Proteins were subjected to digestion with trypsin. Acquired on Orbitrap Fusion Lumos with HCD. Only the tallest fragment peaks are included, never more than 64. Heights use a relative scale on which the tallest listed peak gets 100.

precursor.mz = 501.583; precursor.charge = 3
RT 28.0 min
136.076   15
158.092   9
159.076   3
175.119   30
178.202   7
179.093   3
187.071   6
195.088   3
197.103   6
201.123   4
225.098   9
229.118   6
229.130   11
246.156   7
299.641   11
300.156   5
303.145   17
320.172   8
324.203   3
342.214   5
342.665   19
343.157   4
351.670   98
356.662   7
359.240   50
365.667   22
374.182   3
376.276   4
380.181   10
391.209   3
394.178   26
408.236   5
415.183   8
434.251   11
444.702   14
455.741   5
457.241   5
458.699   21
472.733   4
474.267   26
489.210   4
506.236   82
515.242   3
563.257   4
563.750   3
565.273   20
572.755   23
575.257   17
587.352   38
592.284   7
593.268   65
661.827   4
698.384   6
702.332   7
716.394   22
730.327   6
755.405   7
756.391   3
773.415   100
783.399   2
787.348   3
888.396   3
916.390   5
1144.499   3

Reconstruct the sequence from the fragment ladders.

Precursor m/z 501.583, charge 3+, neutral mass 1501.727 Da.

y ladder, read from the C-terminal end, beginning with water plus a proton (19.018):
y1 175.119: +156.101 = R
y2 246.156: +71.037 = A
y3 359.240: +113.084 = L/I
y4 474.267: +115.027 = D
y5 587.352: +113.085 = L/I
y6 716.394: +129.042 = E
y7 773.415: +57.021 = G
End of the y ladder to MH+: 729.32 = a gap that this step does not resolve

b-ion ladder, read starting at the N-terminus, from a single proton (1.007):
b2 320.172: +319.165 = a gap that may be R + Y (this step gives no order)
b3 391.209: +71.037 = A
b4 506.236: +115.027 = D
b5 593.268: +87.032 = S
b6 730.327: +137.059 = H
b7 787.348: +57.021 = G
b8 916.390: +129.042 = E
b10 1144.499: +228.109 = a gap that may be D + L/I, or E + V, or M + P (this step gives no order)
Subtracting water and the last b ion from MH+: 340.22 = a gap that this step does not resolve

That gives <319.165>ADSHGELDLAR; these steps do not settle the rest. Read L as L or I.

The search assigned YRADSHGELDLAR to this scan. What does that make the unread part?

YR weighs 319.164, for the gap of 319.165.
The peptide's calculated mass is 1501.727 Da.

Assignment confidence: 99%
Annotated peaks: 136.076 -> Imm-Y, 158.092 -> y1-NH3, 159.076 -> internal AD-CO, 175.119 -> y1, 187.071 -> internal AD, 195.088 -> internal HG, 197.103 -> internal SH-CO, 201.123 -> internal LD-CO, 225.098 -> internal SH, 229.118 -> internal LD, 229.130 -> y2-NH3, 246.156 -> y2, 300.156 -> internal GEL, 303.145 -> b2-NH3, 320.172 -> b2, 342.214 -> y3-NH3, 356.662 -> b6-H2O 2+, 359.240 -> y3, 365.667 -> b6 2+, 374.182 -> b3-NH3, 391.209 -> b3, 394.178 -> b7 2+, 415.183 -> internal GELD, 455.741 -> y8 2+, 457.241 -> y4-NH3, 458.699 -> b8 2+, 474.267 -> y4, 489.210 -> b4-NH3, 506.236 -> b4, 515.242 -> b9 2+, 563.750 -> b10-H2O 2+, 565.273 -> a5, 572.755 -> b10 2+, 575.257 -> b5-H2O, 587.352 -> y5, 592.284 -> y11 2+, 593.268 -> b5, 661.827 -> y12-NH3 2+, 698.384 -> y6-H2O, 702.332 -> a6, 716.394 -> y6, 730.327 -> b6, 755.405 -> y7-H2O, 756.391 -> y7-NH3, 773.415 -> y7, 787.348 -> b7, 888.396 -> a8, 916.390 -> b8, 1144.499 -> b10